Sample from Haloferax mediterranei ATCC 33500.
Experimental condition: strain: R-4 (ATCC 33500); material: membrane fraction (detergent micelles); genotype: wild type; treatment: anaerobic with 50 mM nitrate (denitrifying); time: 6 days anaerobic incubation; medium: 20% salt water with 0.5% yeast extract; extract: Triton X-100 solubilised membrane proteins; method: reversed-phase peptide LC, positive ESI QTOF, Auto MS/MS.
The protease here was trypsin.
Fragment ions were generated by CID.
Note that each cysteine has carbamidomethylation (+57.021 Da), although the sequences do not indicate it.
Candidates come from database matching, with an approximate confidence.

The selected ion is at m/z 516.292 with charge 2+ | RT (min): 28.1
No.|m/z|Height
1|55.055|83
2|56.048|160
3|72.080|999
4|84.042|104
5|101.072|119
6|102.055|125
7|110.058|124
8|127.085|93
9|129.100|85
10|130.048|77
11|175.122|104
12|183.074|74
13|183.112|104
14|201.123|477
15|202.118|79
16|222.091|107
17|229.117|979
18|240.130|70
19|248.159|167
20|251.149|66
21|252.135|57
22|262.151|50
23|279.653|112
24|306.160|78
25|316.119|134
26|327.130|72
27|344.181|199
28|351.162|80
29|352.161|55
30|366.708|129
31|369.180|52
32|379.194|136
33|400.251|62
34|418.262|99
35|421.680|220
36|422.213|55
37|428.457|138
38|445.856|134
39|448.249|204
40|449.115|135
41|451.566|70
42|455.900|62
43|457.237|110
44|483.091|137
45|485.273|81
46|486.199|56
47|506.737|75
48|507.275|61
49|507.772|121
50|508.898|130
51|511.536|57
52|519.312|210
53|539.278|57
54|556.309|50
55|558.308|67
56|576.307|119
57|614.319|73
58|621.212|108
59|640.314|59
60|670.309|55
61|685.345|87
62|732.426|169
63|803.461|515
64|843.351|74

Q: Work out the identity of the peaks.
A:
mz,ion
248.159,y2 +TK
418.262,y4 +AV
519.312,y5 +T
732.426,y7 +NV
803.461,y8 +A
229.117,b2 +VE
614.319,b6
685.345,b7 +A
400.251,y4-H2O
201.123,a2
507.772,precursor-NH3(2+)
72.080,imm V
102.055,imm E

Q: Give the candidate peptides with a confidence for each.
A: VEANVTAVTK [99%]